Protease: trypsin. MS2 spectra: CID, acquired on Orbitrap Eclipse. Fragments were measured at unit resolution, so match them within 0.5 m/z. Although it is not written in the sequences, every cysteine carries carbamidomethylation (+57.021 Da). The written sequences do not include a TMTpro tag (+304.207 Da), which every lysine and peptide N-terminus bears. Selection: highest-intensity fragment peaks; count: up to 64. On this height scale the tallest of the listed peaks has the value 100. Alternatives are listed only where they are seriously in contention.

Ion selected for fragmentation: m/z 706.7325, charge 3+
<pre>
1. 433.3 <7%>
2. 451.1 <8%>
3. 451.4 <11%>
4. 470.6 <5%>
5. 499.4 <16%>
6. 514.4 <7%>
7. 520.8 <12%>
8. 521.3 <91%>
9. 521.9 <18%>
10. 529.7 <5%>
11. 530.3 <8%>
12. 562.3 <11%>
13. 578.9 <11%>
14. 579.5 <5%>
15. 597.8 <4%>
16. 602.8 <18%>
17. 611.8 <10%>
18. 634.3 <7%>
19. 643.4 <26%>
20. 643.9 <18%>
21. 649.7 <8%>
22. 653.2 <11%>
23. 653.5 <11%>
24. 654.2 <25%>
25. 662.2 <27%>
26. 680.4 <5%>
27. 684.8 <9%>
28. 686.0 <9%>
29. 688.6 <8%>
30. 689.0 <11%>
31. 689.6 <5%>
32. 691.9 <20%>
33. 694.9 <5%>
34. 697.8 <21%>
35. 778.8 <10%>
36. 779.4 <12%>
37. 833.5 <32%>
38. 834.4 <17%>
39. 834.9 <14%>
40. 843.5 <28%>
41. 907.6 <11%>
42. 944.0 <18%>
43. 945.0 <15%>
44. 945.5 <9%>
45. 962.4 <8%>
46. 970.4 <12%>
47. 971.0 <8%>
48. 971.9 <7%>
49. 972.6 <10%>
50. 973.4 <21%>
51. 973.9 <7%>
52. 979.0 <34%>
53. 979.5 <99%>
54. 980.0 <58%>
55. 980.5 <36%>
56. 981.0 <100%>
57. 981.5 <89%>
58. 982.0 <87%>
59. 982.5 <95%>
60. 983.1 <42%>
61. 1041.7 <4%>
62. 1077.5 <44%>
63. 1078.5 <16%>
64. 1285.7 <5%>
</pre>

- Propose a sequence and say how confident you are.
  QEGVDEDTGKK (99%)

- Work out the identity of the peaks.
  521.3 = y4++, 1077.5 = b7, 833.5 = b5, 843.5 = y10++, 643.4 = y6++, 691.9 = y7-H2O++, 834.4 = b5 M+1, 1078.5 = b7 M+1, 779.4 = y9++, 451.4 = y1, 578.9 = y5++, 562.3 = b2, 530.3 = b7-H2O++, 962.4 = b6, 1285.7 = y6, 1041.7 = y4

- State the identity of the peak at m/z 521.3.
  mz=521.3; ion=y4++; description=the last 4 residues (TGKK), charge 2+

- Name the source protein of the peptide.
  Putative arginine/ornithine binding protein (KY5_5402c, A0A291QF40), residues 139 to 149.

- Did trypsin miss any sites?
  1, located after K10.

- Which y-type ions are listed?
  y1, y4, y5, y6, y9 and y10.